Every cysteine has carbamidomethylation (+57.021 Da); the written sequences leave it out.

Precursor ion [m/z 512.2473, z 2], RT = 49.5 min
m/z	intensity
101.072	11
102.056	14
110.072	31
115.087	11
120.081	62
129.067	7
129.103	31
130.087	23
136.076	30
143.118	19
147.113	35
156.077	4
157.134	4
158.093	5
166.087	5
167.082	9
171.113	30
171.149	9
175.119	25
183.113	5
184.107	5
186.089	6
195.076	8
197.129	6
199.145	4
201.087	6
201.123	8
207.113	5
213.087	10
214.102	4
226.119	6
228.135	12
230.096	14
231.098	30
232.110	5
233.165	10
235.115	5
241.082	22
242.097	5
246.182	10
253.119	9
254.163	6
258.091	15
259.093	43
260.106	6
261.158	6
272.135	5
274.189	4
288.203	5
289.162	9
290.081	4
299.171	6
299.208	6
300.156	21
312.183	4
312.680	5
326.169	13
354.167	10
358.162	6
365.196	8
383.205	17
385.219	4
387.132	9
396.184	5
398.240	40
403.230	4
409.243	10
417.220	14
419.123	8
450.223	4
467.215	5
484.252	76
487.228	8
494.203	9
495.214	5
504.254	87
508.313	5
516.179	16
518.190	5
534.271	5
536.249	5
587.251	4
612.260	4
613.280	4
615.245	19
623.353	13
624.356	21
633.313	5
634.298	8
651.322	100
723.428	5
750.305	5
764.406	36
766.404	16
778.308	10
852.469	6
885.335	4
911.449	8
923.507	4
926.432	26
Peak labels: 102.056: E immonium; 129.103: y1-H2O; 130.087: y1-NH3; 136.076: Y immonium; 147.113: y1; 230.096: a2; 246.182: y2; 258.091: b2; 387.132: b3; 409.243: y3; 508.313: y4; 516.179: b4; 587.251: a5; 615.245: b5; 766.404: y6; 778.308: b6; 926.432: y7
Putative peptide: PCEEVYVK (0.98)
Modified residues: only the fixed ones | Calculated mass: 1022.4743 Da | Precursor error: +5.6 ppm | Explained intensity: 21% | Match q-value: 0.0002 | Protein's organism: Homo sapiens | Precursor neutral mass: 1022.480 Da | Specificity: one end was not made by the enzyme | Order taken from the database: none
Probably co-isolated: EEIFSQNR (2+, m/z 511.75): 175.119: y1; 259.093: b2; 289.162: y2; 417.220: y3; 504.254: y4; 651.322: y5; 764.406: y6

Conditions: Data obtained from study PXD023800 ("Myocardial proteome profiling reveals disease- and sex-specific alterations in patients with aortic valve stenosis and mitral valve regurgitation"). Organism(s): Homo sapiens. Conditions of this sample: run type: pooled QC; method: Q Exactive HF-X, label-free data-dependent acquisition, unfractionated. The digesting enzyme was trypsin. How were the ions fragmented? By HCD.